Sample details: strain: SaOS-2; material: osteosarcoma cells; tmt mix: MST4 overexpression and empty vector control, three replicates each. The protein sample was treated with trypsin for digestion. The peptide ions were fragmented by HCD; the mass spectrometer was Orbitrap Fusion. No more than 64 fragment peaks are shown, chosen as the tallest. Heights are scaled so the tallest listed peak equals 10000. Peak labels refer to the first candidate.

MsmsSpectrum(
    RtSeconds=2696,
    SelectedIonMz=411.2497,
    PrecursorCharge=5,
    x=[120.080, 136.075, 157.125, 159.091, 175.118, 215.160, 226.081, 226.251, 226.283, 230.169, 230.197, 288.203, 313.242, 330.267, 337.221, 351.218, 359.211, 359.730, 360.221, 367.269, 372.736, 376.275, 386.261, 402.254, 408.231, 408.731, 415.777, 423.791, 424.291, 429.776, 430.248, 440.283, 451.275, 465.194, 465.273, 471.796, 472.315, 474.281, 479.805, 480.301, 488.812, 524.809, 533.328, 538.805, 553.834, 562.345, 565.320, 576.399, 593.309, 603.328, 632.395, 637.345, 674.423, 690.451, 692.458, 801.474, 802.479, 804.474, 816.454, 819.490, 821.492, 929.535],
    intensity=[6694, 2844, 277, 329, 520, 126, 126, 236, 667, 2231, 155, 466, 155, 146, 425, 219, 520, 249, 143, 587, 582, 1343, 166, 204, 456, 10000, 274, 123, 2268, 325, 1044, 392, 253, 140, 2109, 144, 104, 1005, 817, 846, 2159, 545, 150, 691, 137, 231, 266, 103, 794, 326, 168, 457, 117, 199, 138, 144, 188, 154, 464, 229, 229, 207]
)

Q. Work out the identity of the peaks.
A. {"120.080": "imm(F)", "230.169": "tag ion", "351.218": "b4^2", "367.269": "y2^2", "376.275": "y1", "408.731": "b5^2", "415.777": "y3-NH3^2", "424.291": "y3^2", "440.283": "b2-NH3", "465.273": "b6^2", "479.805": "y4-H2O^2", "480.301": "y4-NH3^2", "488.812": "y4^2", "538.805": "b7^2", "553.834": "y5-NH3^2", "562.345": "y5^2", "603.328": "b8^2", "816.454": "b5", "929.535": "b6"}

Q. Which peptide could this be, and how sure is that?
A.
  (tmt)-RAPFDLFENK(tmt)K(tmt) 0.99

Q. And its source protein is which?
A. Heat shock protein HSP 90-beta (HSP90AB1, P08238), residues 338 to 348; number of other genes with the same peptide: 1.